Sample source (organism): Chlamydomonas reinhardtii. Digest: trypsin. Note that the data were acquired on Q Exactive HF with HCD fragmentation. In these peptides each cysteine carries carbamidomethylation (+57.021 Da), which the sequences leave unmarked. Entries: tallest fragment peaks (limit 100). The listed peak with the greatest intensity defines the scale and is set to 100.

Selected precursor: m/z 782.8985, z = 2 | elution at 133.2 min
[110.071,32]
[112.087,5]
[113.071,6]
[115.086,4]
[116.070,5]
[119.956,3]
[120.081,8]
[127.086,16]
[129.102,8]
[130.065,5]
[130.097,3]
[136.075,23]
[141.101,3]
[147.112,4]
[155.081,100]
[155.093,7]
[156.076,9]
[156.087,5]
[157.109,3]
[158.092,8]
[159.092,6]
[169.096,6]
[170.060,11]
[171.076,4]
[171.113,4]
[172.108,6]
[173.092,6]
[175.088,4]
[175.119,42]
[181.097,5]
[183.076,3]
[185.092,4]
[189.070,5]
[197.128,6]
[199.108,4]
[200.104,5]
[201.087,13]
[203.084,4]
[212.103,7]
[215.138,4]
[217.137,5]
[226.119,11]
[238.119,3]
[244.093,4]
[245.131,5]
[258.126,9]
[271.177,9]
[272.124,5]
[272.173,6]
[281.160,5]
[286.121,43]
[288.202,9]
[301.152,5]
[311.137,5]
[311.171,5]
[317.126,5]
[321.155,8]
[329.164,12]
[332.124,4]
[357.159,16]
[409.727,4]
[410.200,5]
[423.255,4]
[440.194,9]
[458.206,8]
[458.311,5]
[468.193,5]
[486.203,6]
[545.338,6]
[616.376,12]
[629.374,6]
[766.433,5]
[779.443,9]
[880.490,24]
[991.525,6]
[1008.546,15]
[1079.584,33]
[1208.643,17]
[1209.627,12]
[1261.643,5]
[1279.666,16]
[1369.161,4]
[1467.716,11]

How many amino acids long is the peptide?
15 residues in total.

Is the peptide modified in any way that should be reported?
No.

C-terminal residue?
R = arginine.

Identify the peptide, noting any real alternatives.
PGMAEAQTYASAVLR [0.99]

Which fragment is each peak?
| m/z | ion |
|---|---|
| 112.09 | Imm-R-NH3 |
| 127.09 | a2+ |
| 136.08 | Imm-Y |
| 155.08 | b2+ |
| 156.09 | b2+ M+1 |
| 157.11 | y1-H2O+ |
| 158.09 | y1-NH3+ |
| 171.11 | AV internal |
| 172.11 | AQ-CO internal |
| 173.09 | AE-CO internal |
| 175.09 | MA-CO internal |
| 175.12 | y1+ |
| 183.08 | AE-H2O internal |
| 189.07 | GM internal |
| 200.10 | AQ internal |
| 201.09 | AE internal |
| 203.08 | MA internal |
| 258.13 | a3+ |
| 271.18 | y2-NH3+ |
| 272.12 | AEA internal |
| 286.12 | b3+ |
| 288.20 | y2+ |
| 301.15 | AQT internal |
| 329.16 | a4+ |
| 357.16 | b4+ |
| 458.21 | a5+ |
| 458.31 | y4+ |
| 468.19 | b5-H2O+ |
| 486.20 | b5+ |
| 545.34 | y5+ |
| 616.38 | y6+ |
| 779.44 | y7+ |
| 880.49 | y8+ |
| 991.53 | y9-NH3+ |
| 1008.55 | y9+ |
| 1079.58 | y10+ |
| 1208.64 | y11+ |
| 1261.64 | y12-H2O+ |
| 1279.67 | y12+ |
| 1467.72 | y14+ |

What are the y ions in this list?
y1, y2, y4, y5, y6, y7, y8, y9, y10, y11, y12 and y14.

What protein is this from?
Uncharacterized protein (CHLRE_16g680342v5, A0A2K3CVY4), residues 457 to 471.